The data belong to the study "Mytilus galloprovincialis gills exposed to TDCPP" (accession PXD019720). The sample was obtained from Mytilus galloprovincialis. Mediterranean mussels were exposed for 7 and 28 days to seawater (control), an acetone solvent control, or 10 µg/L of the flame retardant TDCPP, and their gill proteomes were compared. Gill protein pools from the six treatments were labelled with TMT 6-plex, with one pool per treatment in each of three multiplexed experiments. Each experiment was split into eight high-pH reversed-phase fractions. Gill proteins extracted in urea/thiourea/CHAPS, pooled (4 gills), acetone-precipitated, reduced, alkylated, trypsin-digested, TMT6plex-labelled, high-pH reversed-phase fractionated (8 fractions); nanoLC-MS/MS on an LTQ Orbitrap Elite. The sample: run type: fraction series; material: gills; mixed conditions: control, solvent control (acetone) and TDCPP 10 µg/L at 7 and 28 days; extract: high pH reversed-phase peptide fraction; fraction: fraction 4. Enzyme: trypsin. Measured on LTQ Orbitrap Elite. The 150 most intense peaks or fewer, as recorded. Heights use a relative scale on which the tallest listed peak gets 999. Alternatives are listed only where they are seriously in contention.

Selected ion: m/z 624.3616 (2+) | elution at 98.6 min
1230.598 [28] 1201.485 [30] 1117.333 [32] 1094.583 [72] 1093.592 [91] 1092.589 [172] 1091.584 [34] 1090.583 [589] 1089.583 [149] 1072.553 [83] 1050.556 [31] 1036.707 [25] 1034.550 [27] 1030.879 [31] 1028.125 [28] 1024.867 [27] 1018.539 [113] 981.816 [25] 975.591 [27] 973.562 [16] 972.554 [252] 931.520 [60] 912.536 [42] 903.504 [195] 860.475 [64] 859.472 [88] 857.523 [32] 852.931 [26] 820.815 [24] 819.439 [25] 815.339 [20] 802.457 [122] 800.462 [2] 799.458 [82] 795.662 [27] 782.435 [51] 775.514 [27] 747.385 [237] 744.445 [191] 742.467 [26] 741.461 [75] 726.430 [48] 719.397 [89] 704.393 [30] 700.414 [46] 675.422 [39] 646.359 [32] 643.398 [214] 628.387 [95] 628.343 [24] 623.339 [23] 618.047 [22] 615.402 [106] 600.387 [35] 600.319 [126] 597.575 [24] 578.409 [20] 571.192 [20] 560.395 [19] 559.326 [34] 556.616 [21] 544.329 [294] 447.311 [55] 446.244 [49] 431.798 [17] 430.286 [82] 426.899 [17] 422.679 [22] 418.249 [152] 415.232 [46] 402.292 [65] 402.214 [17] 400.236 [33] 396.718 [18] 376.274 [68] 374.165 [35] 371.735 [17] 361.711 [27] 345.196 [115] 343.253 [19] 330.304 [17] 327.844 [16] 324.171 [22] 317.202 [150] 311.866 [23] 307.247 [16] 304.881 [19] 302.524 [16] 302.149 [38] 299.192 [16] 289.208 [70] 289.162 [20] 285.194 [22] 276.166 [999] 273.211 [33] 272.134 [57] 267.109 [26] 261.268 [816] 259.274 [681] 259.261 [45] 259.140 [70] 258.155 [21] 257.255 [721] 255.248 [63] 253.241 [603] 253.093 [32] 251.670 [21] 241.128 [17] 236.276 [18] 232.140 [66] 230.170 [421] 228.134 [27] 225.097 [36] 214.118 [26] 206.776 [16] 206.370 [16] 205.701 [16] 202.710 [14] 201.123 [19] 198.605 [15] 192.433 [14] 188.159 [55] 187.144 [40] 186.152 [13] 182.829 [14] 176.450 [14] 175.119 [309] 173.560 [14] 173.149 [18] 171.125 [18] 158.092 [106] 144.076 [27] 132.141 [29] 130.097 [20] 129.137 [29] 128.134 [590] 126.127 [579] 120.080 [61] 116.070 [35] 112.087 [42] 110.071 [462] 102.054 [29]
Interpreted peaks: 175.12 -> y1 +R, 276.17 -> y2 +T, 704.39 -> y6, 931.52 -> y8 +LN, 317.20 -> b1 +[TMT6plex]-S, 430.29 -> b2 +L, 544.33 -> b3 +N, 643.40 -> b4 +V, 744.45 -> b5 +T, 857.52 -> b6 +I, 972.55 -> b7 +D, 158.09 -> y1-NH3, 258.16 -> y2-H2O, 259.14 -> y2-NH3, 374.17 -> y3-NH3, 726.43 -> b5-H2O, 289.21 -> a1, 402.29 -> a2, 615.40 -> a4, 112.09 -> R-NH3 immonium, 230.17 -> whole tag, 126.13 -> reporter ion, 128.13 -> reporter ion, 129.14 -> reporter ion, 973.56 -> b7 iso1
Candidate: [TMT6plex]-SLNVTIDTR
Confidence in the match: high, 99%
Runners-up: none close
Molecular formula: C50[13C]4H95N14[15N]O18
Calculated mass: 1246.7084 Da
Precursor mass error: +0.2 ppm
Backbone bonds with an ion: 8 of 8
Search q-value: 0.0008